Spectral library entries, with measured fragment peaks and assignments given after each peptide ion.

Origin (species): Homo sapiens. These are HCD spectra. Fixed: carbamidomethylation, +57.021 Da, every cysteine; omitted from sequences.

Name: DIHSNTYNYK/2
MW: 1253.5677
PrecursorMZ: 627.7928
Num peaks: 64
110.072 100 imm H
129.103 52 y1-H2O
130.087 25 y1-NH3
136.076 56 imm Y
138.067 4
147.113 29 y1
156.102 5
166.062 5
175.120 6
199.181 4
201.124 44 a2
225.100 24 HS internal
233.140 6
234.125 6
250.120 14 YN-CO internal
251.152 26 IH internal
278.116 11 YN internal
285.121 5
291.119 4
292.167 6 y2-H2O
298.157 5
310.178 41 y2
320.172 5
331.198 4
348.168 58 b3-H2O
362.172 5
366.179 47 b3
379.162 10 NTY internal
407.196 15 y3-NH3
422.179 10
424.221 25 y3
440.184 4
448.185 4
453.212 6 b4
504.733 26 y8-H2O²⁺
513.738 21 y8²⁺
570.265 6
587.284 12 y4
619.284 4 p-NH3²⁺
650.293 5 b6-H2O
668.300 10 b6
686.358 5
688.331 15 y5
699.287 10
717.292 19
726.281 5
785.356 6 y6-NH3
802.380 28 y6
803.371 6 a7
813.357 11 b7-H2O
831.362 4 b7
854.372 5
862.341 4
863.350 4
871.399 5 y7-H2O
872.389 11 y7-NH3
880.367 5
889.409 88 y7
899.388 5
942.486 12
945.411 4 b8
1026.466 13 y8
1027.455 6
1109.484 4
Estimated confidence: confident, 99%

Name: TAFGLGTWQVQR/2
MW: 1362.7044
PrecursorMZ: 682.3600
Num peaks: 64
101.071 14 imm Q
110.072 15
112.087 3 imm R-NH3
115.087 8
120.081 89 imm F
129.102 34
130.086 8
136.076 14
143.118 100 GL-CO internal
145.097 43 a2
147.113 10
155.081 9 b2-H2O
158.092 8 y1-NH3
159.092 8 imm W
159.113 16
171.113 3 GL internal
172.072 8
173.092 33 b2
173.128 8
175.119 34 y1
187.108 9
191.117 3
199.108 4
205.097 12 FG internal
212.103 3
213.159 4
215.138 5
226.118 4
228.134 4 QV internal
241.154 3
256.202 86
262.150 4
284.196 48
286.150 4 y2-NH3
294.181 4
303.177 12 y2
313.187 16
325.189 4
359.028 4
359.171 4 b4-H2O
377.182 9 b4
383.264 11
402.245 10 y3
530.301 15 y4
605.265 13
618.327 10
676.319 3
702.325 5
716.387 17 y5
719.348 20
720.339 5
817.431 16 y6
818.425 5
857.431 4 y7-NH3
874.292 3
874.450 71 y7
878.393 4
882.406 17
981.478 23
987.523 12 y8
1044.559 35 y9
1046.536 9
1080.545 28
1191.612 12 y10
Estimated confidence: confident, 99%

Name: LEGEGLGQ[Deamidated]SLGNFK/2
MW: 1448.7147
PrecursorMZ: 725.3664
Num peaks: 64
101.071 8
102.055 16 imm E
110.072 12
120.081 30 imm F
129.103 21 y1-H2O
130.086 13 y1-NH3
136.076 30
143.118 9 GL-CO internal
147.113 25 y1
157.134 14
159.077 11 EG-CO internal
169.061 6 EG-H2O internal
171.113 6 GL internal
173.129 7 SL-CO internal
175.119 17
185.129 20
187.071 26 EG internal
187.108 23
197.129 9
199.181 14
201.123 8 SL internal
215.103 8
215.139 86 a2
227.176 7
229.119 7
243.134 57 b2
244.093 21 GEG internal
245.077 6
294.181 15 y2
298.104 6
300.155 32 b3
329.182 10
355.125 11
357.176 10 GEGL internal
401.203 9 a4
408.224 7 y3
413.239 8
429.198 7 b4
440.213 7
458.225 8
465.246 27 y4
468.210 10 b5-H2O
513.245 8
571.308 8
578.330 11 y5
595.298 6 y12-H2O²⁺
638.362 10
665.362 35 y6
684.305 10
692.818 8
716.299 9
751.445 9
794.407 14 y7
803.445 7
851.427 100 y8
937.513 10
964.514 19 y9
1021.534 58 y10
1036.584 7
1150.578 10 y11
1151.597 11
1190.587 6
1207.597 63 y12
1336.635 9 y13
Estimated confidence: confident, 99%

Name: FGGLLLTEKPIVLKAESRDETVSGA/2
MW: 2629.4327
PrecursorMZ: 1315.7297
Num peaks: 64
129.102 10
227.174 3 LL internal
228.133 4 GGL internal
240.133 6 EK-H2O internal
258.144 3 EK internal
262.118 15 b3
284.196 3 GLL internal
310.211 3 PIV internal
313.222 3 LKA internal
326.170 4
330.179 4
341.217 16 GGLL internal
347.206 24 a4
359.191 4 TEK internal
375.201 26 b4
426.306 3
443.263 13
454.300 8
458.238 5
460.290 24 a5
472.275 3 LTEK internal
476.249 3
488.285 25 b5
500.280 6
556.348 6
571.322 7
573.374 13 a6
587.280 5
589.333 5
601.369 10 b6
674.424 3 a7
684.405 6 b7-H2O
700.363 6
702.417 4 b7
718.372 3
813.447 8 b8-H2O
831.458 6 b8
900.495 6 y17²⁺
921.424 14 y9
941.542 3 b9-H2O
959.549 4 b9
1015.538 6 y19²⁺
1050.468 3 y10
1072.080 5 y20²⁺
1121.501 12 y11
1128.622 3 y21²⁺
1169.684 3 b11
1185.672 3
1187.674 10
1242.683 3 b23²⁺
1249.598 12 y12
1271.742 3
1298.742 5
1306.711 7 p-H2O²⁺
1307.214 13 p-NH3²⁺
1362.680 15 y13
1461.749 10 y14
1574.831 4 y15
1653.878 3 y16-H2O
1654.869 5 y16-NH3
1671.884 100 y16
1672.605 3
1799.978 16 y17
1929.018 9 y18
Estimated confidence: confident, 99%